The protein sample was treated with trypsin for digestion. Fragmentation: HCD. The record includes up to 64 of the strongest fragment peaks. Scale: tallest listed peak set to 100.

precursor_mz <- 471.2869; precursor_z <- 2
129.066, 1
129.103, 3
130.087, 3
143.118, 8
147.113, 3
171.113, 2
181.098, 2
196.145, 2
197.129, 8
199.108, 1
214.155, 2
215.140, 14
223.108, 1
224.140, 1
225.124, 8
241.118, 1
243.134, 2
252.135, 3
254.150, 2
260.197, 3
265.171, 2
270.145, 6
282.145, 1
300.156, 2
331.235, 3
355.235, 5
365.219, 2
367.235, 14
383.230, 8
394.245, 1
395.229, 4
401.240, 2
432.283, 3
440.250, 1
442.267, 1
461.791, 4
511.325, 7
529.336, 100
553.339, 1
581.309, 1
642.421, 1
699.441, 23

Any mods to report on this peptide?
Affirmative: deamidation on Q1.

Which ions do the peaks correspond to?
y1 +K 147.113
y2 +L 260.197
y3 +A 331.235
y4 +T 432.283
y5 +P 529.336
y5^2+ 265.171
y6 +L 642.421
y7 +G 699.441
b2 +Q(deam)L 243.134
b3 +G 300.156
y1-H2O 129.103
y1-NH3 130.087
y5-H2O 511.325
b2-H2O 225.124
b3-H2O 282.145
b4-H2O 395.229
a2 215.140
internal-LG-CO 143.118
internal-LG 171.113
internal-PT-H2O 181.098
internal-PT 199.108
internal-PTA-H2O 252.135
internal-PTA 270.145
internal-LPTA 383.230

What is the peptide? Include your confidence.
Q(deam)LGLPTALK
Reliability: very high, 99%
Could also be: none close

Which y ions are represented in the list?
y1, y2, y3, y4, y5, y6 and y7.

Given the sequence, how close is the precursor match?
Calculation gives m/z 471.2869, hence an error of -0.1 ppm.